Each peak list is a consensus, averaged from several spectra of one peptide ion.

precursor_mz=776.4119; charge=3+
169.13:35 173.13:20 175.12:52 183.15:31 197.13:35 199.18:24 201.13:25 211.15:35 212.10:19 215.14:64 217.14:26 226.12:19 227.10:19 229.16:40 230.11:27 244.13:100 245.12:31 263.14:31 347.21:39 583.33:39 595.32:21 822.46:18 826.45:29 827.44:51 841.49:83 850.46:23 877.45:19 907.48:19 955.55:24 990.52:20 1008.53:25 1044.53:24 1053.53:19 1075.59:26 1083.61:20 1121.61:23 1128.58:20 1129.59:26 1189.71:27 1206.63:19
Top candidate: Q(-17.03)GQLRGGAVGTLMSNMGLELALK
Confidence: weak
Close rivals: nothing close
Explained peaks: a9 = 822.46 | b9 = 850.46 | b10 = 907.48 | b11-H2O = 990.52 | b11 = 1008.53 | y10 = 1075.59 | b12 = 1121.61 | y11 = 1206.63

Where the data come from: This sample is of Escherichia coli origin. The data were collected using HCD fragmentation.